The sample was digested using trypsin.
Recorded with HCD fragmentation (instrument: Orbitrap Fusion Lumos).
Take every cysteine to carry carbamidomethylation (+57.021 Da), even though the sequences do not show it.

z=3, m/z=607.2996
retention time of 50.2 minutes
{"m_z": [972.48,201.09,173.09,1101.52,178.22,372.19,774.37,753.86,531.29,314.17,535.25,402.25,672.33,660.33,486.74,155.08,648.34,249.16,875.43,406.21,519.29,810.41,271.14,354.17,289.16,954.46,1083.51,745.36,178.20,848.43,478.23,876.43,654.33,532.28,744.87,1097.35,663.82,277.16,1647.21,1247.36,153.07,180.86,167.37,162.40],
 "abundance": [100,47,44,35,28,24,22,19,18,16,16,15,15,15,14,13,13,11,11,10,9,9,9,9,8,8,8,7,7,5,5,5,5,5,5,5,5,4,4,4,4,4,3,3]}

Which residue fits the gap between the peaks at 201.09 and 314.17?
The observed gap, 113.08, agrees with the residue mass of leucine or isoleucine (L/I), 113.08.

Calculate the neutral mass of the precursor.
Using (m/z − 1.00728) × 3, the mass is 1818.877 Da.

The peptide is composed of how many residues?
Length: 14 residues.

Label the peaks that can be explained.
972.48 y8 | 201.09 b2 | 173.09 a2 | 1101.52 y9 | 372.19 int. K[GG]E | 774.37 y6 | 753.86 y11²⁺ | 531.29 y4 | 314.17 b3 | 535.25 int. YK[GG]E | 402.25 y3 | 672.33 y10²⁺ | 660.33 y5 | 486.74 y8²⁺ | 648.34 int. ELYK[GG] | 249.16 int. LY-CO | 875.43 y7 | 406.21 int. YK[GG] | 519.29 int. LYK[GG] | 810.41 y12²⁺ | 354.17 int. K[GG]E-H2O | 289.16 y2 | 954.46 y8-H2O | 1083.51 y9-H2O | 745.36 y11-NH3²⁺ | 478.23 y8-NH3²⁺ | 744.87 y11-H2O²⁺ | 663.82 y10-NH3²⁺ | 277.16 int. LY

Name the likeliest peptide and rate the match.
AELYK[GG]EPTNEELNR (very high, 99%)

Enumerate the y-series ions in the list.
y2, y3, y4, y5, y6, y7, y8, y9, y10, y11 and y12.

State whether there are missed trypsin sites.
There are none.

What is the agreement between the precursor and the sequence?
Referenced to the computed m/z of 607.2989, the error is +1.2 ppm.

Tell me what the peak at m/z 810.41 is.
The identity of the m/z 810.41 peak is y12²⁺: the last 12 residues (LYKEPTNEELNR), charge 2+.